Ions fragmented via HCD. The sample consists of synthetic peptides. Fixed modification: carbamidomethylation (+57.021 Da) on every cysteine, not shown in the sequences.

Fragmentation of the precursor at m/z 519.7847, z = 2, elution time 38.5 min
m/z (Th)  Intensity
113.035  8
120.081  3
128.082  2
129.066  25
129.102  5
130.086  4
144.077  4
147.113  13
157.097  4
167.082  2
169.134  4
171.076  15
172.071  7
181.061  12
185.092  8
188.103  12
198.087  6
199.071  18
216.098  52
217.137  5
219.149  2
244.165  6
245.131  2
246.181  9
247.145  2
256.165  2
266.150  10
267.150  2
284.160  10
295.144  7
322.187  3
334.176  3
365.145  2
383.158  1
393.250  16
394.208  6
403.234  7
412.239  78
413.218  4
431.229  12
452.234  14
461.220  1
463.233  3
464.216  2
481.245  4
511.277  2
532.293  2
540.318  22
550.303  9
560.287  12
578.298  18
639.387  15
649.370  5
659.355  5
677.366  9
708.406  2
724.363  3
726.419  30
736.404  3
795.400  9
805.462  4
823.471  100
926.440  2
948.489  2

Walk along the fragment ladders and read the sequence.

A precursor at m/z 519.7847 with charge 2+ means a neutral mass of 1037.555 Da.

y series, read from the C-terminus, starting from water plus a proton (19.018):
y1 147.113: +128.095 = K
y2 246.181: +99.068 = V
y3 393.250: +147.069 = F
y4 540.318: +147.068 = F
y5 639.387: +99.069 = V
y6 726.419: +87.032 = S
y7 823.471: +97.052 = P
Step from the final y ion to the whole peptide (MH+): 215.09 = a gap that could be N + T, or Q + S

Together the steps give (215.09 Da)PSVFFVK, with each open stretch written as its mass.

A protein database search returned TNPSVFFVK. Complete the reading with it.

TN accounts for the 215.09 gap (calc. 215.091).
The whole peptide comes to 1037.555 Da, against 1037.555 measured.

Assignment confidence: 99%
Peaks accounted for: 823.471 = y7, 412.239 = y7²⁺, 216.098 = b2, 726.419 = y6, 540.318 = y4, 199.071 = b2-NH3, 578.298 = int. PSVFF, 393.250 = y3, 639.387 = y5, 147.113 = y1, 431.229 = int. PSVF, 188.103 = a2, 284.160 = int. PSV, 266.150 = int. PSV-H2O, 246.181 = y2, 677.366 = int. PSVFFV, 185.092 = int. PS, 403.234 = y7-H2O²⁺, 295.144 = int. FF, 198.087 = b2-H2O, 129.102 = y1-H2O, 157.097 = int. PS-CO, 130.086 = y1-NH3, 481.245 = b5-H2O, 805.462 = y7-H2O, 120.081 = immonium F, 334.176 = int. SVF, 247.145 = int. VF, 267.150 = int. FF-CO, 167.082 = int. PS-H2O, 708.406 = y6-H2O, 219.149 = int. VF-CO, 383.158 = b4-NH3